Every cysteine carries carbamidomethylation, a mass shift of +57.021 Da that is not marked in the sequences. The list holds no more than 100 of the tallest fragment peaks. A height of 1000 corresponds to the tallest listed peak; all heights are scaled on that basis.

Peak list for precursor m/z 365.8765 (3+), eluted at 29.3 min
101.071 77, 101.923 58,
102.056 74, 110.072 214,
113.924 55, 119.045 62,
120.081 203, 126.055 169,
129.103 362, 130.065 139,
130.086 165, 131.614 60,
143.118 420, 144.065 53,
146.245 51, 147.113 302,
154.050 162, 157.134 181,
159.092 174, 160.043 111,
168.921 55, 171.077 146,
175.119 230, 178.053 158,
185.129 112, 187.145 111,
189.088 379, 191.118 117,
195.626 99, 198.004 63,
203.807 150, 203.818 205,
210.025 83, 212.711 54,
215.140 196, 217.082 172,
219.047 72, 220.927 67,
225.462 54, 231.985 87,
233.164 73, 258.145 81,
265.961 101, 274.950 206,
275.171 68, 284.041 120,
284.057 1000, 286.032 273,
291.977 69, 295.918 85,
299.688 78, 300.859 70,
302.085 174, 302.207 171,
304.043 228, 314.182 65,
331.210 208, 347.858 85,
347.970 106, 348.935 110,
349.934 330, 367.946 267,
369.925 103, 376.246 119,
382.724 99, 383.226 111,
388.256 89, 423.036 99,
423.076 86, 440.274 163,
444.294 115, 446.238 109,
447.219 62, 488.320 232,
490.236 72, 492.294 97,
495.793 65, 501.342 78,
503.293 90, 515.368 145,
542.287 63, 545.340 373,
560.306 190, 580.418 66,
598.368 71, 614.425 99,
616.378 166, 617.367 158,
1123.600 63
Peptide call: SEAGHLLLQK
Estimated probability: 99%
PTMs: none
Molecular formula: C48H82N14O15
Mass error: -0.7 ppm
Share of listed intensity explained: 20%
Organism: Homo sapiens
Residues whose order the peaks leave open: S1-E2, A3-G4
Fragment assignments: 101.07 immonium Q; 102.06 immonium E; 110.07 immonium H; 129.10 y1-18; 130.09 y1-17; 147.11 y1; 189.09 a2; 217.08 b2; 258.15 y2-17; 275.17 y2; 376.25 y6^2+; 388.26 y3; 440.27 y8^2+; 495.79 y9-18^2+; 501.34 y4; 614.43 y5

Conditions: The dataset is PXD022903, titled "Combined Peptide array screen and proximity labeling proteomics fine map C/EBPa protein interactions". The specimen is from Homo sapiens. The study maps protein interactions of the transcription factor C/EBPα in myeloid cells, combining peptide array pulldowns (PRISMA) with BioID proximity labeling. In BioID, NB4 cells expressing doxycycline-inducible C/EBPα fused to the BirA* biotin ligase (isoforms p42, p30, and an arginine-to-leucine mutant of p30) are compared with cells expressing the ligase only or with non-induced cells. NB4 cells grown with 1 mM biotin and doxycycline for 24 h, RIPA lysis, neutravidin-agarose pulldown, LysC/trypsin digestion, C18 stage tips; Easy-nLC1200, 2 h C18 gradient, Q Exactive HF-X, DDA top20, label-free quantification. Recorded for this sample: strain: NB4; material: cells; extract: neutravidin pulldown of biotinylated proteins; method: BioID, label-free DDA, Q Exactive HF-X. Digestion enzyme: trypsin. Fragment ions were generated by HCD.